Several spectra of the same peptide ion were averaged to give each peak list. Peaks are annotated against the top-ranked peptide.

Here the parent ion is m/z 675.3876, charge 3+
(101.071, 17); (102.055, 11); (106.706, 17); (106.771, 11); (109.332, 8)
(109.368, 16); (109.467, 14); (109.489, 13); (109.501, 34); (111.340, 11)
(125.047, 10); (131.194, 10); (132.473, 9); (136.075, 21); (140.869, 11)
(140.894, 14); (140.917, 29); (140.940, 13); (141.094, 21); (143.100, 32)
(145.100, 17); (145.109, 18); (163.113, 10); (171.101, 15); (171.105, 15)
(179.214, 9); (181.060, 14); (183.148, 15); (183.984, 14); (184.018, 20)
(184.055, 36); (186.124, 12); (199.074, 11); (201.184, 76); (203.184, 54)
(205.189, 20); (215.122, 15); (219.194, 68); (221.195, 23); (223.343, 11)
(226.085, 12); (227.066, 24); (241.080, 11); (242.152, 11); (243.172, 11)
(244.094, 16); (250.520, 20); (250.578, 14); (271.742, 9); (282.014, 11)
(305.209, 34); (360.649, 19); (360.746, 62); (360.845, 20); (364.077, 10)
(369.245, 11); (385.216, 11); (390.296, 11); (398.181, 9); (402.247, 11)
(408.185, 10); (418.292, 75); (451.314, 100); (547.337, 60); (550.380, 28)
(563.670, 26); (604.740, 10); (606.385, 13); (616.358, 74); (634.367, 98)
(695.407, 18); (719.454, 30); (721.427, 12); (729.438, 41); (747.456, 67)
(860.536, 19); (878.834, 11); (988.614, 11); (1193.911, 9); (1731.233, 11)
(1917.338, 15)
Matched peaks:
* 451.314 = y(1) +K[iTRAQ8plex]
* 550.380 = y(2) +V
* 418.292 = b(1) +[iTRAQ8plex]-I
* 547.337 = b(2) +E
* 634.367 = b(3) +S
* 747.456 = b(4) +L
* 860.536 = b(5) +I
* 988.614 = b(6) +Q
* 616.358 = b(3)-H2O
* 729.438 = b(4)-H2O
* 390.296 = a(1)
* 606.385 = a(3)
* 719.454 = a(4)
* 101.071 = immonium Q
* 102.055 = immonium E
* 305.209 = cleaved tag
Peptide call: [iTRAQ8plex]-IESLIQEDQNVK[iTRAQ8plex]
Match probability: 99%
Next best: none
Modified residues: an iTRAQ 8-plex tag on the N-terminus and an iTRAQ 8-plex tag on K12
Elemental formula: C74[13C]14H150N22[15N]2O29
Explained intensity: 37%
Bond coverage: 8 of 11
Stretches of unproven order: E7-N10

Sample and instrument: Material from Arabidopsis thaliana was analysed. Spectra were acquired by HCD fragmentation.